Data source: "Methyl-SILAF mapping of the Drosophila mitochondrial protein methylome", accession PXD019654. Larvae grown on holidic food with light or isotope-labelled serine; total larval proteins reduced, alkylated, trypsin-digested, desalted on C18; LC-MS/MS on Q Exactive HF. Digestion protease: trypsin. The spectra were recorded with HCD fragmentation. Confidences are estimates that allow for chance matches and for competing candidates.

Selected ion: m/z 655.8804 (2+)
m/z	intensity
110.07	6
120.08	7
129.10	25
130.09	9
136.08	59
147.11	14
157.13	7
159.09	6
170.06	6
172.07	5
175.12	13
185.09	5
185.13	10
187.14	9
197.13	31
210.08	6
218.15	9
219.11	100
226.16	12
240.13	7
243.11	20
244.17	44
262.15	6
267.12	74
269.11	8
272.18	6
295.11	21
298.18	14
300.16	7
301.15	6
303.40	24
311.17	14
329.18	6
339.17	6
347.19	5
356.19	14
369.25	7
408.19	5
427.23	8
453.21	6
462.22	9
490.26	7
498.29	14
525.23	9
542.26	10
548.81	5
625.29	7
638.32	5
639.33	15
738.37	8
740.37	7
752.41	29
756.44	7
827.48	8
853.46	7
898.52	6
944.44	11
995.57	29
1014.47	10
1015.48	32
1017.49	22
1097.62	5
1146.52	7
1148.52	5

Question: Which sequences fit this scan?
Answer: LTTPAAVHYIPK [secure, 99%]

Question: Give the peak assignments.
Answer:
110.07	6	H immonium
120.08	7	unknown
129.10	25	y_1-H2O
130.09	9	y_1-NH3
136.08	59	Y immonium
147.11	14	y_1
157.13	7	unknown
159.09	6	unknown
170.06	6	unknown
172.07	5	unknown
175.12	13	unknown
185.09	5	unknown
185.13	10	unknown
187.14	9	a_2
197.13	31	b_2-H2O
210.08	6	unknown
218.15	9	unknown
219.11	100	unknown
226.16	12	y_2-H2O
240.13	7	internal-PAA
243.11	20	unknown
244.17	44	y_2
262.15	6	unknown
267.12	74	unknown
269.11	8	unknown
272.18	6	unknown
295.11	21	unknown
298.18	14	b_3-H2O
300.16	7	internal-TTP
301.15	6	unknown
303.40	24	unknown
311.17	14	unknown
329.18	6	unknown
339.17	6	unknown
347.19	5	unknown
356.19	14	unknown
369.25	7	unknown
408.19	5	unknown
427.23	8	unknown
453.21	6	unknown
462.22	9	unknown
490.26	7	unknown
498.29	14	y_9²⁺
525.23	9	unknown
542.26	10	unknown
548.81	5	y_10²⁺
625.29	7	unknown
638.32	5	unknown
639.33	15	internal-PAAVHY
738.37	8	unknown
740.37	7	unknown
752.41	29	unknown
756.44	7	y_6
827.48	8	y_7
853.46	7	unknown
898.52	6	y_8
944.44	11	unknown
995.57	29	y_9
1014.47	10	unknown
1015.48	32	unknown
1017.49	22	unknown
1097.62	5	unknown
1146.52	7	unknown
1148.52	5	unknown